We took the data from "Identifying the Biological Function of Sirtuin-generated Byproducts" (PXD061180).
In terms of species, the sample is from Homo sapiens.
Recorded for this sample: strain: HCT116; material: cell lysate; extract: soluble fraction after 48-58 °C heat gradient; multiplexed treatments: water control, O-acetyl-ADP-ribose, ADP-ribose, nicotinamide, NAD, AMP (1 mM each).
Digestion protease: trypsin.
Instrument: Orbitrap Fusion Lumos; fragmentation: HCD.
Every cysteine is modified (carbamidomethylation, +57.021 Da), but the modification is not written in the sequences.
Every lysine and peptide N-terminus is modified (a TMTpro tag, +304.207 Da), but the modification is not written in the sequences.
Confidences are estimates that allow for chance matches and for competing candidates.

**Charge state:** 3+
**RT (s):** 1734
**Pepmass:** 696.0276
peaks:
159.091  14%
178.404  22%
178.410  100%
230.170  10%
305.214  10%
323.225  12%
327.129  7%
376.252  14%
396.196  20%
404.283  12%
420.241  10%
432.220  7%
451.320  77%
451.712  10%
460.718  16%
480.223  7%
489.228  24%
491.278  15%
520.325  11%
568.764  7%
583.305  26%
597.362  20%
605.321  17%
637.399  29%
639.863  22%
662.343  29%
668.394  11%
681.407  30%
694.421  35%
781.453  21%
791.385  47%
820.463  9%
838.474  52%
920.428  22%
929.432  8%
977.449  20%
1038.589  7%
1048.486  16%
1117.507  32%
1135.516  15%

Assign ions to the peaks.
159.091 = W immonium | 305.214 = cleaved tag | 376.252 = b1 | 451.320 = y1 | 491.278 = b2 | 605.321 = b3 | 637.399 = y2 | 662.343 = b4 | 694.421 = y3 | 781.453 = y4 | 791.385 = b5 | 820.463 = y5-H2O | 838.474 = y5 | 920.428 = b6 | 977.449 = b7 | 1038.589 = y7 | 1048.486 = b8 | 1117.507 = b9-H2O | 1135.516 = b9

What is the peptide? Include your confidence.
ADNGEEGASLGSGWK
Est. probability: 99%